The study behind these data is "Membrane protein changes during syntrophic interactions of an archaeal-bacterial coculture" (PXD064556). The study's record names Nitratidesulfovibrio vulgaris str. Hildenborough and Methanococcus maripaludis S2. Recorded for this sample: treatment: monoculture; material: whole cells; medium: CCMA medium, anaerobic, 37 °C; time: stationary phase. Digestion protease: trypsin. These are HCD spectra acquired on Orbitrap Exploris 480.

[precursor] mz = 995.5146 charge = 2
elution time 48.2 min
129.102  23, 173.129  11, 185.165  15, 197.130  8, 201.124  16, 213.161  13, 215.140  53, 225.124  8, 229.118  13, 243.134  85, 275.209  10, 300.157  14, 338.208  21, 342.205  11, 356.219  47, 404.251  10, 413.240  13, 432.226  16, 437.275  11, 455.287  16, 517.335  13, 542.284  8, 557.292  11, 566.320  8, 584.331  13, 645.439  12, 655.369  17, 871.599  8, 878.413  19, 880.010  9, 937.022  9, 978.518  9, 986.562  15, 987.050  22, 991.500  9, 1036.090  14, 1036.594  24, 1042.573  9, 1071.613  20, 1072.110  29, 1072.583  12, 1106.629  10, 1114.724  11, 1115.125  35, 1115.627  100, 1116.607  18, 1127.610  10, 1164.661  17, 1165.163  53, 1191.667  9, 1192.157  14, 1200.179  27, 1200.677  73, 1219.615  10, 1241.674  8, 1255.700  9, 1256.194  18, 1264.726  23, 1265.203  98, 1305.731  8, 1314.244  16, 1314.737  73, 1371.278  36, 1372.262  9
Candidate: TVLENTLDLLGIEM[Oxidation]PGKM, high
Modifications: oxidation on M14
Matched intensity: 8%
Protein's organism: Methanococcus maripaludis
Order not fixed by the main ion series: T1-V2, L3-N5, T6-L7, D8-L9, G11-M14, P15-M18
What each peak is: 432.23 [y4], 878.41 [y8], 991.50 [y9], 1219.62 [y11], 201.12 [b2], 557.29 [b5], 1264.73 [b12-H2O], 173.13 [a2]